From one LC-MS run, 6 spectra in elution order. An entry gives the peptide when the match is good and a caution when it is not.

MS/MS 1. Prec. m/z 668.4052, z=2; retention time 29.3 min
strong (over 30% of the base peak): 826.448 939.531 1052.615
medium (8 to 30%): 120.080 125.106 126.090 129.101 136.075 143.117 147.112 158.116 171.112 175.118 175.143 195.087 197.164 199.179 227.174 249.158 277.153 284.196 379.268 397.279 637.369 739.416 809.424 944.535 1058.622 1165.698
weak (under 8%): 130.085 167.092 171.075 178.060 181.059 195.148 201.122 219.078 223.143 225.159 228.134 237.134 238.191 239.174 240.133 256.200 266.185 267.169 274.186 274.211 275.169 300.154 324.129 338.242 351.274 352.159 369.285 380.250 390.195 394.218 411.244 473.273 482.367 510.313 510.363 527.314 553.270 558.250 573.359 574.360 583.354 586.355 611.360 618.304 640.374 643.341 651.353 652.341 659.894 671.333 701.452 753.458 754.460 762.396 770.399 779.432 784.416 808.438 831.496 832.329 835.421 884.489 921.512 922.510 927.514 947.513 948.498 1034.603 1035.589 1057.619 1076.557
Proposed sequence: (+42.01)-KLLISAGTVHVR [0.90]
Elemental formula: C60H106N18O16 | Bonds covered: 10 of 11 | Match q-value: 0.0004 | From protein: Transcriptional regulator, AsnC family (Fjoh_2805, A5FG46) | Protein positions: 31-42 | Taxon: Flavobacterium johnsoniae
Identified fragments:
ion	m/z
a1+	143.117
b1+	171.112
y1+	175.118
int LL-CO	199.179
int IS	201.122
int LL	227.174
int VH	237.134
a2+	256.200
b2-H2O+	266.185
b2-NH3+	267.169
y2+	274.186
b2+	284.196
a3+	369.285
b3-H2O+	379.268
b3-NH3+	380.250
y3-NH3+	394.218
b3+	397.279
y3+	411.244
a4+	482.367
y4+	510.313
b4+	510.363
y11++	583.354
y5+	611.360
y6-NH3+	651.353
precursor-NH3++	659.894
y7+	739.416
y8-H2O+	808.438
y8-NH3+	809.424
y8+	826.448
y9-NH3+	922.510
y9+	939.531
y10-H2O+	1034.603
y10-NH3+	1035.589
y10+	1052.615
y11+	1165.698

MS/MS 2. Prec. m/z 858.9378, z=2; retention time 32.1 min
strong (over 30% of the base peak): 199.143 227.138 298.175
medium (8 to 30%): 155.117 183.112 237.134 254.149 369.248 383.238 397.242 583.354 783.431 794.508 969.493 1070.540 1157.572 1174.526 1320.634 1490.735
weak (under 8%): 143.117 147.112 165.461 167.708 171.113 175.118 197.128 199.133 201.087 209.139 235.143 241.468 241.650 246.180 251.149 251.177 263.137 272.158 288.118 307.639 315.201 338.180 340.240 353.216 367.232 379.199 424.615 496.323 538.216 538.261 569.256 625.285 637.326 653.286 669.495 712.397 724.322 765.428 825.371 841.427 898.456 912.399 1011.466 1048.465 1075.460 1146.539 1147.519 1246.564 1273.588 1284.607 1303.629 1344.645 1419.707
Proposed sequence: (+26.02)-TVAVYSTADAESLHVK [0.90]
Bonds covered: 14 of 15 | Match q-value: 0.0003 | From protein: Biotin carboxylase (Fjoh_0644, A5FM87) | Protein positions: 28-43 | Taxon: Flavobacterium johnsoniae
Identified fragments:
ion	m/z
int VA-CO	143.117
y1+	147.112
int VA	171.113
a2+	199.143
int AE	201.087
int HV-CO	209.139
b2+	227.138
int VY-CO	235.143
int HV	237.134
y2+	246.180
int LH	251.149
int VY	263.137
int TAD	288.118
b3+	298.175
int SLH	338.180
a4+	369.248
y3+	383.238
b4+	397.242
y4+	496.323
y5+	583.354
y6+	712.397
y7-H2O+	765.428
y7+	783.431
y8+	898.456
y9+	969.493
y10+	1070.540
y11+	1157.572
y12+	1320.634
y13+	1419.707
y14+	1490.735

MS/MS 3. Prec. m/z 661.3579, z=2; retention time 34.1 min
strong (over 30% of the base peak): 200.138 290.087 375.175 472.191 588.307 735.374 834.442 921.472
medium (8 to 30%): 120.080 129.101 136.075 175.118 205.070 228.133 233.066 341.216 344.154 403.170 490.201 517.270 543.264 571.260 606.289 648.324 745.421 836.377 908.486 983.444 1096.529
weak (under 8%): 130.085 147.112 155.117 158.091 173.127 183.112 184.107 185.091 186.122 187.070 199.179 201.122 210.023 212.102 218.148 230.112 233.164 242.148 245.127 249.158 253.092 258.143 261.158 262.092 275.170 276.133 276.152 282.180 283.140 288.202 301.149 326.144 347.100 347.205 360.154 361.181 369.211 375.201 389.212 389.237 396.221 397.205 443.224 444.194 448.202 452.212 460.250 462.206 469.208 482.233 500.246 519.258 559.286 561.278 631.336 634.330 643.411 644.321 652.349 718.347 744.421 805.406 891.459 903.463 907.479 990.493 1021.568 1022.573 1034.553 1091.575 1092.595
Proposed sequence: QTALYLLENGAK via the M+1 peak [0.90]
Elemental formula: C59H97N15O19 | Bonds covered: 9 of 11 | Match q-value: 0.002 | From protein: Ankyrin (Fjoh_0898, A5FLJ0) | Protein positions: 82-93 | Taxon: Flavobacterium johnsoniae
Identified fragments:
ion	m/z
y1-H2O+	129.101
y1-NH3+	130.085
immonium Y	136.075
y1+	147.112
y2-H2O+	200.138
y2-NH3+	201.122
b2-H2O+	212.102
y2+	218.148
b2+	230.112
y3-NH3+	258.143
y3+	275.170
b3-H2O+	283.140
b3+	301.149
y4+	389.212
b4-H2O+	396.221
b4-NH3+	397.205
y5-H2O+	500.246
b5-H2O+	559.286
y6+	631.336
precursor-NH3++	652.349
y7+	744.421
y7+ 13C	745.421
y8+	907.479
y8+ 13C	908.486

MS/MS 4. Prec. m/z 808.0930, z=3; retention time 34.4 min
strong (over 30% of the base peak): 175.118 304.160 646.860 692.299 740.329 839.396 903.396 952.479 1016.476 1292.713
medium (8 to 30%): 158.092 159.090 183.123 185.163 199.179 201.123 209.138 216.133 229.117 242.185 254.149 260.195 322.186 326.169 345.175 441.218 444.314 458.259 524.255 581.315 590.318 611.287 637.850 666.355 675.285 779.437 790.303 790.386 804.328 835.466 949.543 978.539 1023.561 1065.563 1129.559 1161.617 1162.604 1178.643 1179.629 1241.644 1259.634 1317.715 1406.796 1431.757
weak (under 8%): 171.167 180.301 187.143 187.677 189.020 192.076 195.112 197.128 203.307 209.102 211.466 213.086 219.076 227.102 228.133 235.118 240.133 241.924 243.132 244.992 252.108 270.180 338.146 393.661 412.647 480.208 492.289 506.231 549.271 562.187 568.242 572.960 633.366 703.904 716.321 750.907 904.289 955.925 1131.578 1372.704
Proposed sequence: SKEIAHLGLTELILVESM(+15.99)HER via the M+1 peak [0.99]
Elemental formula: C105H177N29O34S | Bonds covered: 15 of 20 | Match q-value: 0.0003 | From protein: Cytokinin riboside 5'-monophosphate phosphoribohydrolase (Fjoh_4702, A5FAR5) | Protein positions: 70-90 | Taxon: Flavobacterium johnsoniae
Identified fragments:
ion	m/z
y1-NH3+	158.092
y1+	175.118
b2+	216.133
y2+	304.160
int IAH	322.186
y5++	338.146
b3+	345.175
y6-H2O++	393.661
y3+	441.218
b4+	458.259
y4-CH4SO+	524.255
b11-H2O++	581.315
b11++	590.318
y5-CH4SO+	611.287
b12-H2O++	637.850
b12++	646.860
b6+	666.355
y5+	675.285
y6-CH4SO+	740.329
b7+	779.437
y6+	804.328
y7-CH4SO+	839.396
y7+	903.396
b9+	949.543
y8-CH4SO+	952.479
y8+	1016.476
y9-CH4SO+	1065.563
y9+	1129.559
b11-H2O+	1161.617
b11-NH3+	1162.604
y10-CH4SO+	1178.643
b11+	1179.629
b12+	1292.713

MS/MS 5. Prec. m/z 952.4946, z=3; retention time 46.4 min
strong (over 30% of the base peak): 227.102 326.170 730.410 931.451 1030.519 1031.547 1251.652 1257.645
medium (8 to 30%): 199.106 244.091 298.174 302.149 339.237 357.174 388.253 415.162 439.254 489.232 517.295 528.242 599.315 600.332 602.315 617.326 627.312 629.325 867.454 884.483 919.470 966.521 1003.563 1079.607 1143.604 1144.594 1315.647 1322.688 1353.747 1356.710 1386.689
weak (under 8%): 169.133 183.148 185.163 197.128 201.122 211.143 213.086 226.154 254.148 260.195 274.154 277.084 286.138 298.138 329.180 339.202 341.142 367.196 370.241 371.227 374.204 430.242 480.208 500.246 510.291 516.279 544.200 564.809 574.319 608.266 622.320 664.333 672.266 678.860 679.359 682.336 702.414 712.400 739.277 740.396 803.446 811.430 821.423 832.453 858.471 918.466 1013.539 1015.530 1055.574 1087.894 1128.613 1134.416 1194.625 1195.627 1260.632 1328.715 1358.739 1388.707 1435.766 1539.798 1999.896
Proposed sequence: KPIYDIPGFPEVLAGDLVD(-18.01)GLM(+15.99)EQIK [0.85]
Elemental formula: C132H207N29O39S | Bonds covered: 18 of 25 | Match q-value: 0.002 | From protein: Ferredoxin--NADP reductase (Fjoh_1507, A5FJT9) | Protein positions: 49-74 | Taxon: Flavobacterium johnsoniae
Identified fragments:
ion	m/z
int PI-CO	183.148
int PE-CO	199.106
int PI	211.143
b2+	226.154
int PE	227.102
int AGD	244.091
y2+	260.195
int M(+15.99)E	277.084
int GDL	286.138
int PGF	302.149
int DIP	326.170
b3+	339.237
int LAGD	357.174
int LVD(-18.01)G	367.196
y3-H2O+	370.241
y3-NH3+	371.227
int PIY	374.204
y3+	388.253
int D(-18.01)GLM(+15.99)	415.162
int PEVL	439.254
int PIYD	489.232
int PEVLA	510.291
b9++	516.279
y4+	517.295
int PGFPE	528.242
b10++	564.809
b5-H2O+	599.315
y5-CH4SO+	600.332
int PIYDI	602.315
b5+	617.326
int PGFPEV	627.312
b11++	629.325
y5+	664.333
b12++	678.860
b12++ 13C	679.359
a6+	702.414
b6-H2O+	712.400
b6+	730.410
b8-NH3+	867.454
b8+	884.483
y8+	931.451
y9-CH4SO+	966.521
a9+	1003.563
b9-H2O+	1013.539
y9+	1030.519
b9+	1031.547
y10-CH4SO+	1079.607
b10+	1128.613
y10+	1143.604
y11-CH4SO+	1194.625
y11-CH4SO+ 13C	1195.627
y12-CH4SO+	1251.652
b11+	1257.645
y12+	1315.647
y13-CH4SO+	1322.688
a12+	1328.715
b12+	1356.710
y13+	1386.689
y14-CH4SO+	1435.766

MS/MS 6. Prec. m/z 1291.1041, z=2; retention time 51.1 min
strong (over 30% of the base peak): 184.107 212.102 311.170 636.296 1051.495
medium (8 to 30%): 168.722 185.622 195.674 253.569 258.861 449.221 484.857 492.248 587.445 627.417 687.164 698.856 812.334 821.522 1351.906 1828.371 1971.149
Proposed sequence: (+26.02)-NAVEEDQIDFVIMGTTGVSDWTK [0.35]
Identified fragments:
ion	m/z
a2+	184.107
b2+	212.102
b3+	311.170
y5+	636.296
b7+	812.334
y10+	1051.495

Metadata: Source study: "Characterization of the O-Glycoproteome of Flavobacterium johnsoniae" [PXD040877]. Taxonomy: Flavobacterium johnsoniae UW101. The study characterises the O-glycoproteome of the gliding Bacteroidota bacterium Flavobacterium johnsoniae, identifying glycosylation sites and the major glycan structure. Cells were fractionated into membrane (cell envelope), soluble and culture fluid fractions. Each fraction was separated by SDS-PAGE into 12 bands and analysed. The sample: strain: UW101; material: soluble fraction; extract: SDS-PAGE gel bands, trypsin digest. Digestion protease: trypsin. Measured on Orbitrap Fusion Lumos.